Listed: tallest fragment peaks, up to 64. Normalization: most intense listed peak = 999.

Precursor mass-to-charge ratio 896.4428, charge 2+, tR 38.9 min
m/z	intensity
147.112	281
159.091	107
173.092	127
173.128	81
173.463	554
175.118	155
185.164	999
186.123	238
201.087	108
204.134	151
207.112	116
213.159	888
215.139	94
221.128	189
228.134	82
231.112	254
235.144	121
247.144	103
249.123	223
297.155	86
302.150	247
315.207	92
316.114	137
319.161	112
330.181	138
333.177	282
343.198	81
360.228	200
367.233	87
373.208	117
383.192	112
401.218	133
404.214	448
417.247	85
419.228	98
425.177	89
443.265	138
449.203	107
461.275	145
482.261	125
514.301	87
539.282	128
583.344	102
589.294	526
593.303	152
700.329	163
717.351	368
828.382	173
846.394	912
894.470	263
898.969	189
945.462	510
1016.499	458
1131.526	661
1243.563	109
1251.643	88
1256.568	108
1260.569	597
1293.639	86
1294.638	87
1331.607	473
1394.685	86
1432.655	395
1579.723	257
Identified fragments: y1 = 147.11, y3 = 333.18, y4 = 404.21, y6 = 589.29, y7 = 717.35, y8 = 846.39, y9 = 945.46, y10 = 1016.50, y11 = 1131.53, y12 = 1260.57, y13 = 1331.61, y14 = 1432.66, y15 = 1579.72, b2 = 213.16, b3 = 360.23, b4 = 461.28, y7-NH3 = 700.33, y8-H2O = 828.38, b4-H2O = 443.27, b5-H2O = 514.30, a2 = 185.16, internal-TA = 173.09, internal-AE = 201.09, internal-FT-CO = 221.13, internal-FT-H2O = 231.11, internal-VF = 247.14, internal-FT = 249.12, internal-AED = 316.11, internal-VFTA = 419.23, internal-FTAE = 449.20
Candidates:
  IVFTAEDAVEQGQAGEK, confident
PTMs: none | Elemental formula: C77H122N20O29 | Monoisotopic mass: 1790.8687 Da | Error: +1.3 ppm | Backbone bonds with an ion: 13 of 16 | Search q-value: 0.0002 | Measured neutral mass: 1790.871 Da

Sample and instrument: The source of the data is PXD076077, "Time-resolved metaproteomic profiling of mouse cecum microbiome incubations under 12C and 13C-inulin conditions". Mouse cecal microbial communities were incubated anaerobically in diluted medium with inulin, either unlabeled or uniformly 13C-labeled, to trace substrate assimilation into proteins by proteomic stable isotope probing. Samples were taken over a 24-hour time course (0–24 h) with biological replicates and analysed by label-free metaproteomics. Cleaved with trypsin. The peptide ions were fragmented by HCD; the mass spectrometer was Orbitrap Fusion.